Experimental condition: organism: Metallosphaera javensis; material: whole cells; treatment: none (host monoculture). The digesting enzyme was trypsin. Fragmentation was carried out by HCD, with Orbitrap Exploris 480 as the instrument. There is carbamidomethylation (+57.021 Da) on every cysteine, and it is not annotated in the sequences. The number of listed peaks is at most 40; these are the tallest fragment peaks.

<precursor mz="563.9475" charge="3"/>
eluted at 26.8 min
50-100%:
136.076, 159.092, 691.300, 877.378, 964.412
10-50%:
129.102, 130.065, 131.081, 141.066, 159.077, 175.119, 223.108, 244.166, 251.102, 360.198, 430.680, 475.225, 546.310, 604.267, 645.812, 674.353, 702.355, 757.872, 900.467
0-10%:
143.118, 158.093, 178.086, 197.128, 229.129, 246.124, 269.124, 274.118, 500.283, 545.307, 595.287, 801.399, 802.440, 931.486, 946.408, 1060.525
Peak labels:
y1 +R 175.119
y4 +ELQ 545.307
y5 +E 674.353
y6 +K 802.440
y7 +E 931.486
y8 +E 1060.525
y9^2 +E 595.287
y10^2 +T 645.812
y11^2 +L 702.355
b2 +GT 159.077
y1-NH3 158.093
y12-NH3^2 757.872
b2-H2O 141.066
b3-H2O 269.124
a2 131.081
First choice: GTQLTEEEKEELQR - secure
Modified residues: none
Chemical formula: C69H116N20O29
Mass error: -0.6 ppm
Share of listed intensity explained: 22%
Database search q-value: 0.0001
Stretches of unproven order: G1-T2, E11-Q13
Another precursor seems to contribute: YSWSEDNAR, 2+, precursor 564.24. Ions: b2 251.102, y3 360.198, y4 475.225, y5 604.267, y6 691.300, y7 877.378, y8 964.412